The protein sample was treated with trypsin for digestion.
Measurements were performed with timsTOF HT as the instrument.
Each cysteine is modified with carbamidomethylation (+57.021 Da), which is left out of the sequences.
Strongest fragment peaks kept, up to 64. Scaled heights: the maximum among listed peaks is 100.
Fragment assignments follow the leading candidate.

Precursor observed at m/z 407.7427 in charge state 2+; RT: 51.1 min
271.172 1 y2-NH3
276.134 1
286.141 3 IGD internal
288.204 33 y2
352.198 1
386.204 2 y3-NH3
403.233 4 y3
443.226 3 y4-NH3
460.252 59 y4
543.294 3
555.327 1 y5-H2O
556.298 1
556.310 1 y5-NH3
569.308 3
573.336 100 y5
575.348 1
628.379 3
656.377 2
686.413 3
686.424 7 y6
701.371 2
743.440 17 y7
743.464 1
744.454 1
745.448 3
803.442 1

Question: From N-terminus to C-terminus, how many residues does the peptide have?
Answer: 8 residues in total.

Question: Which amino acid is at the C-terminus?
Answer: That is arginine (R).

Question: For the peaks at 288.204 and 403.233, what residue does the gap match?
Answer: With a residue mass of 115.027, aspartate (D) matches the gap of 115.029.

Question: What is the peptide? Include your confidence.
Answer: AGIIGDIR [99%]

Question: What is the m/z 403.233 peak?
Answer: Ion: y3. m/z: 403.233. Corresponds to the last 3 residues (DIR), charge 1+.

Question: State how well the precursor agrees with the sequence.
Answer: Taking 407.7427 as the calculated m/z, the error equals 0.0 ppm.

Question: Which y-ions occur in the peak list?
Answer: y2, y3, y4, y5, y6 and y7.